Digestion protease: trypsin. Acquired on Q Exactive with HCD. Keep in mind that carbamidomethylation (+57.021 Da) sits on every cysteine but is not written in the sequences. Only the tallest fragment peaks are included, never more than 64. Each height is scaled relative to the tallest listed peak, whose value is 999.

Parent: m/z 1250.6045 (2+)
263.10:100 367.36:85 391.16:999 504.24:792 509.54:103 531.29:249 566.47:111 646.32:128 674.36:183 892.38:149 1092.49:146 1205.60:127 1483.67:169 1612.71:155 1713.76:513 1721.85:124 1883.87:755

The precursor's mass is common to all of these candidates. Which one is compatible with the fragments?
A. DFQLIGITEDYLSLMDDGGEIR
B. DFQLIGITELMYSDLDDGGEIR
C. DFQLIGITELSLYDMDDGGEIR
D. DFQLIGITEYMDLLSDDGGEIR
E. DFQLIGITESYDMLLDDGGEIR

Final answer: A, DFQLIGITEDYLSLMDDGGEIR.

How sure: 0.99
Annotation: 263.10 [b2], 391.16 [b3], 504.24 [b4], 531.29 [y5], 646.32 [y6], 674.36 [b6], 892.38 [y8], 1092.49 [y10], 1205.60 [y11], 1483.67 [y13], 1612.71 [y14], 1713.76 [y15], 1721.85 [b15-H2O], 1883.87 [y17]